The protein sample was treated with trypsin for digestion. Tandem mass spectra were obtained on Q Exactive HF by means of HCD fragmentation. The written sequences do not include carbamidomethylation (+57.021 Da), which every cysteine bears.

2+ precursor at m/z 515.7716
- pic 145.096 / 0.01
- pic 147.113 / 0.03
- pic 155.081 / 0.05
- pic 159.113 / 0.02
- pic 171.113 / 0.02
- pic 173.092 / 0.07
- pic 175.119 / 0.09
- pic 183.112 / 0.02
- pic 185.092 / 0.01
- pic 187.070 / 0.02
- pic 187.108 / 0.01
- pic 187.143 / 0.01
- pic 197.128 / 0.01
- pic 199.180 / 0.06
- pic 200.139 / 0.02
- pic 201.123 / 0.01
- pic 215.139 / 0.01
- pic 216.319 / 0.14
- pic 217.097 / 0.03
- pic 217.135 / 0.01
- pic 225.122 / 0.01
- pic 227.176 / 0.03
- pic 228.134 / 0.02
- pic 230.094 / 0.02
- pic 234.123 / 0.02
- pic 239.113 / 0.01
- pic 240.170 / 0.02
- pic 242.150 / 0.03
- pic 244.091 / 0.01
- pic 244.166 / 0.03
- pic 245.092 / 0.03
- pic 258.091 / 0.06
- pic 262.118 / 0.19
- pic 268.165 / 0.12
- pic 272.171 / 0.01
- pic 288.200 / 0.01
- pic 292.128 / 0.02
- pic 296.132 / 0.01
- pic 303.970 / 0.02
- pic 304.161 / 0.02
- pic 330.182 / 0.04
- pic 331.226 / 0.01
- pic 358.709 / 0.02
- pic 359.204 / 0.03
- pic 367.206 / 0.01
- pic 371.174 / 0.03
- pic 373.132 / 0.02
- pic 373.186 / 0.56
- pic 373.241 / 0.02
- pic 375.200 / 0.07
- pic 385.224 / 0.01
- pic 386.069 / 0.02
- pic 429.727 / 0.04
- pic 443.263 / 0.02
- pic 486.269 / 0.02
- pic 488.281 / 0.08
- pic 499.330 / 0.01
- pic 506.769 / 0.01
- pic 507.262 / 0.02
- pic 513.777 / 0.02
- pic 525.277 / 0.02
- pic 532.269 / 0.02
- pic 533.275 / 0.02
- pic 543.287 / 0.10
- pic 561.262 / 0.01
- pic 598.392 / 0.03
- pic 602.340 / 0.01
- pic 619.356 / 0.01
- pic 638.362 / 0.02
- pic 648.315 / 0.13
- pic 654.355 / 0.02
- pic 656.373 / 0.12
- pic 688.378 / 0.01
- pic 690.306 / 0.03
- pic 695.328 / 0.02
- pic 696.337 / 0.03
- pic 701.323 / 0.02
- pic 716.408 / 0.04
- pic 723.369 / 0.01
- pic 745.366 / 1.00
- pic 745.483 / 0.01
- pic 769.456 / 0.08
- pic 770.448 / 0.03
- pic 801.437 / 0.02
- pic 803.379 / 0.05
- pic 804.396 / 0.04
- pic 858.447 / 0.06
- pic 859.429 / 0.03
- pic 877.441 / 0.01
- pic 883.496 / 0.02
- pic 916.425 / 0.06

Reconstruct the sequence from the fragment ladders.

Precursor neutral mass is 1029.529 Da (m/z 515.7716, charge state 2+).

From the C-terminus, the y series, with water plus one proton (19.018) as its origin:
y1 175.119: +156.101 = R
y2 304.161: +129.042 = E
y3 375.200: +71.039 = A
y4 488.281: +113.081 = L/I
y5 648.315: +160.034 = C(+57.02)
y6 745.366: +97.051 = P
y7 858.447: +113.081 = L/I
Gap from the last y ion to MH+: 172.09 = possibly A + T (order not shown)

Sequence with mass gaps: [gap 172.09]LPCLAER. Mass does not tell L from I, so L stands for either.

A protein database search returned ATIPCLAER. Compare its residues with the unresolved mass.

The gap of 172.09 is AT, calculated 172.085.
The peptide's calculated mass is 1029.528 Da.

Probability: 99%
Assignments:
a2	145.096
b2-18	155.081
b2	173.092
y1	175.119
internal TI-28	187.143
internal TI-18	197.128
internal TI	215.139
internal PC-28	230.094
internal PC	258.091
b3-18	268.165
y2	304.161
internal IPC	371.174
y6^2	373.186
y3	375.200
y7^2	429.727
y4	488.281
precursor-18^2	506.769
precursor-17^2	507.262
y5	648.315
y6	745.366
y7	858.447